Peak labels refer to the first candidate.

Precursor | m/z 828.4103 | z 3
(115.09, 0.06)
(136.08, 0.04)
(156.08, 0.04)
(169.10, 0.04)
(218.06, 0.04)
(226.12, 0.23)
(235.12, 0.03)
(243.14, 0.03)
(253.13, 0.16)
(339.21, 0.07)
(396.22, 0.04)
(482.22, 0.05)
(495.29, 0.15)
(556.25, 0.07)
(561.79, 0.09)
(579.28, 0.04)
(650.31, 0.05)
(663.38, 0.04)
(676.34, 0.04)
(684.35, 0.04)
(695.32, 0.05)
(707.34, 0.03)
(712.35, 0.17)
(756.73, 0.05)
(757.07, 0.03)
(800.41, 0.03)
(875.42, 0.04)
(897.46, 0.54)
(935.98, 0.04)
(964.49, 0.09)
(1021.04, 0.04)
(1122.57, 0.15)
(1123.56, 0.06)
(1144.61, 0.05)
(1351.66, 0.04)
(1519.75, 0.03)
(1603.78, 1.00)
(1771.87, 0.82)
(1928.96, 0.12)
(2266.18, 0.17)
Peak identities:
  156.08 y1+
  253.13 y2+
  800.41 y7+
  897.46 y8+
  1122.57 y10+
  561.79 y10++
  1603.78 y15+
  1771.87 y17+
  935.98 y18++
  964.49 y19++
  1021.04 y20++
  2266.18 y22+
  218.06 b2+
  556.25 b5+
  712.35 b7+
  235.12 y2-H2O+
  695.32 b7-NH3+
  684.35 a7+
  169.10 internal PA
  226.12 internal PQ
  339.21 internal PQL
  396.22 internal PQLG
  495.29 internal PQLGV
  579.28 internal PAPPSE
Ranking:
1) GC(+57.02)PQLGVPAPPSEAPQPPEAHLPH | probable
Mods: carbamidomethylation on C2
Precursor mass error: +1.1 ppm
Matched intensity: 84%
Cleavages seen: 11 of 23
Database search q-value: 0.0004
Protein: DNA-directed RNA polymerase, mitochondrial (POLRMT, O00411)
Order not fixed by the main ion series: G1-C2, P3-Q4, P8-A9, P10-A14, P15-Q16, P18-L22

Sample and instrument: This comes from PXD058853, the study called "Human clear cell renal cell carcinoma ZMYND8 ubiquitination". The specimen is from Homo sapiens. Sample conditions: strain: HEK293T; material: cell lysate immunoprecipitate; genotype: overexpression of tagged ZMYND8, ubiquitin and SPOP. Digestion enzyme: trypsin. Acquired on LTQ Orbitrap Elite. Peaks come from MaxQuant's processed lists, in which most multiply charged fragments are given as 1+.